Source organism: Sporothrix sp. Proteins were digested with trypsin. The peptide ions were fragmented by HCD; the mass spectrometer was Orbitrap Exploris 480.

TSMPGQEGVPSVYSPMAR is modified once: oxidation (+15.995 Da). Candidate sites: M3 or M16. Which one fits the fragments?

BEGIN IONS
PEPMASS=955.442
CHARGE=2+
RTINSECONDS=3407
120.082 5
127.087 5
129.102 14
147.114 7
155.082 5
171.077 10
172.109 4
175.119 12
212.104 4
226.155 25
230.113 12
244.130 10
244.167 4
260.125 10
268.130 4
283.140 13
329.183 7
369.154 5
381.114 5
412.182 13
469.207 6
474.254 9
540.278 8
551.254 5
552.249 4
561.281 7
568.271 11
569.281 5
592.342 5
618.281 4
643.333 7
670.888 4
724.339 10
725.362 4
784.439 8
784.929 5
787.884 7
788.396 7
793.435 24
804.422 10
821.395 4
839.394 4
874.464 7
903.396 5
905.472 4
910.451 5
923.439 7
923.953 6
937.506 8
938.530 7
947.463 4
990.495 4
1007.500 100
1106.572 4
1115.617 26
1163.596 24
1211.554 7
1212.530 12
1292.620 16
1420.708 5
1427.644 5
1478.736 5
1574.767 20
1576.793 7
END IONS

The site that agrees with y9 at 1007.500, y11 at 1163.596 and y15 at 1574.767 is M3 and not M16. Site assignment: M3 (TSM(ox)PGQEGVPSVYSPMAR).

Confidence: 0.99
Fragment ions: 171.08 -> b2-H2O, 175.12 -> y1, 283.14 -> internal-PGQ, 412.18 -> internal-PGQE, 469.21 -> internal-PGQEG, 474.25 -> y4, 561.28 -> y5, 568.27 -> internal-PGQEGV, 724.34 -> y6, 787.88 -> y15(2+), 839.39 -> b9-CH4SO, 903.40 -> b9, 910.45 -> y8, 1007.50 -> y9, 1106.57 -> y10, 1163.60 -> y11, 1292.62 -> y12, 1420.71 -> y13, 1574.77 -> y15